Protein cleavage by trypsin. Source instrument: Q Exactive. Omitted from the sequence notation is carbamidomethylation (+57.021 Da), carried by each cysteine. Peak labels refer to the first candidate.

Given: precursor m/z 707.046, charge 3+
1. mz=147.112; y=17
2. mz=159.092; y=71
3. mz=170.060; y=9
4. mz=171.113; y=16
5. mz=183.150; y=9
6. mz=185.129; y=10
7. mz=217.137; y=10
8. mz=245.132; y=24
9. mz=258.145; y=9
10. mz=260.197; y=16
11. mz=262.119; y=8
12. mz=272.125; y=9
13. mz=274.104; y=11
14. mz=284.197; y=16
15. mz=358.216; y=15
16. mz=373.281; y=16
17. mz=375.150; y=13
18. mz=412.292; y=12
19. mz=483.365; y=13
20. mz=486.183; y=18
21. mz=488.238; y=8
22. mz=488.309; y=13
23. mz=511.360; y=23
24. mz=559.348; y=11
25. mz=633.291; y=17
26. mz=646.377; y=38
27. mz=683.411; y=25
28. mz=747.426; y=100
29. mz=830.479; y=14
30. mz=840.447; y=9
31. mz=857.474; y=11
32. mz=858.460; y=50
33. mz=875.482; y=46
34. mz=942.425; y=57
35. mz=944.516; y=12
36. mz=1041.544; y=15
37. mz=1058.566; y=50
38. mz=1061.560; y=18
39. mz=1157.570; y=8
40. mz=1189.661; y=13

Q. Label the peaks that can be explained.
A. 147.112 (y1); 260.197 (y2); 373.281 (y3); 488.309 (y4); 559.348 (y5); 646.377 (y6); 747.426 (y7); 875.482 (y8); 1061.560 (y9); 412.292 (b4); 511.360 (b5); 683.411 (b7); 830.479 (b8); 944.516 (b9); 1058.566 (b10); 857.474 (y8-H2O); 858.460 (y8-NH3); 1041.544 (b10-NH3); 483.365 (a5); 171.113 (VA internal); 185.129 (AL internal); 262.119 (FN internal); 272.125 (VGD internal); 274.104 (SAD internal); 284.197 (VAL internal); 375.150 (TSAD internal); 159.092 (imm W)

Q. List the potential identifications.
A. KVALVGDFNNWQTSADLLK
Certainty: very high, 99%
Runners-up: none in contention

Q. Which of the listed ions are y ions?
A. y1, y2, y3, y4, y5, y6, y7, y8 and y9.

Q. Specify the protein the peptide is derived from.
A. Glycoside hydrolase (FUT82_05255, A0A0B7GQ98, Treponema phagedenis), residues 30 to 48.

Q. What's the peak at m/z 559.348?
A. That peak, m/z 559.348, is y5: the last 5 residues (ADLLK), charge 1+.